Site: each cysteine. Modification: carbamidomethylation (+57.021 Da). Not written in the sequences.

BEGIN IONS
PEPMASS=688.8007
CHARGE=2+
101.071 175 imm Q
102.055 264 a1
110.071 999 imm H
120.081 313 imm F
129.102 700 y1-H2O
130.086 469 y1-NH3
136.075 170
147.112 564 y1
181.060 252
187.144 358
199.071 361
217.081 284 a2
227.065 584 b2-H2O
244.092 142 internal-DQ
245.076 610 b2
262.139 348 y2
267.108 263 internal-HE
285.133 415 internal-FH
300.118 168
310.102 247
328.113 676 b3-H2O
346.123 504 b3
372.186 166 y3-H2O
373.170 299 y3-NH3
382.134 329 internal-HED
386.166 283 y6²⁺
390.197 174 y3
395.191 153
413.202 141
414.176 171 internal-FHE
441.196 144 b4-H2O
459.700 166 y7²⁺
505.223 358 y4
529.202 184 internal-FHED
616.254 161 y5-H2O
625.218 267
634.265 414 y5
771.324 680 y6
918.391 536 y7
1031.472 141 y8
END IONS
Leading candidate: EDTLFHEDQDK
Match probability: 99%
Modifications: none | Mass error: -1.7 ppm | Matched intensity: 84% | Bonds covered: 9 of 10 | Cleavage: one end was not made by the enzyme

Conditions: The sample was sourced from Rattus norvegicus. Proteins were digested with trypsin.